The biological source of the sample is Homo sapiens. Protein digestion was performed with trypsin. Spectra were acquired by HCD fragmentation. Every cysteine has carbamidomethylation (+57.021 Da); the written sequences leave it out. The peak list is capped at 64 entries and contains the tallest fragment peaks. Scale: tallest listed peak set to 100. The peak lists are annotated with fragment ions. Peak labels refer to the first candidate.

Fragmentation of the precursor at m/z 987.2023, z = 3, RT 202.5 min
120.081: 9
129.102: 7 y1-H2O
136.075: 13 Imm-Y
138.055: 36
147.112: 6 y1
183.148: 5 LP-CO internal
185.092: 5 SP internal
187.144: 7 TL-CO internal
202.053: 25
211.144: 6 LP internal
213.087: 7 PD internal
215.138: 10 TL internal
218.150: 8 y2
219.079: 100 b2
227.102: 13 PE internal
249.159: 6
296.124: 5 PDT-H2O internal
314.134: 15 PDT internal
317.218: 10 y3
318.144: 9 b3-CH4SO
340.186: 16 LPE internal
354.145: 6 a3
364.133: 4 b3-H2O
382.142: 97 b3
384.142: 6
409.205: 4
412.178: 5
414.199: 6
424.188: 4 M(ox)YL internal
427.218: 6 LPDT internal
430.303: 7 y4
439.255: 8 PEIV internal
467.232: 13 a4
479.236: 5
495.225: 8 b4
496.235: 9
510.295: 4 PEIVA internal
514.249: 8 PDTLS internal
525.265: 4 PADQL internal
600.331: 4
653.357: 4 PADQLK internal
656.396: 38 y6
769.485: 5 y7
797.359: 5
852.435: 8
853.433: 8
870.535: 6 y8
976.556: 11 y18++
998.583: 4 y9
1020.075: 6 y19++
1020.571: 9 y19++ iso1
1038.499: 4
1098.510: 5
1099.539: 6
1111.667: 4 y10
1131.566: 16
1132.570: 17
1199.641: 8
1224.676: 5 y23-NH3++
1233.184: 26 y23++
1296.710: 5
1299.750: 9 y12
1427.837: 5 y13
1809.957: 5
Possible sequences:
1. AM(ox)YLPDTLSPADQLKSTLQTLPEIVAK	99%
Mods: oxidation on M2
Elemental formula: C132H219N31O43S
Calculated mass: 2958.5624 Da
Precursor error: +7.7 ppm
Intensity explained: 73%
Bond coverage: 16 of 26
Observed mass: 2958.585 Da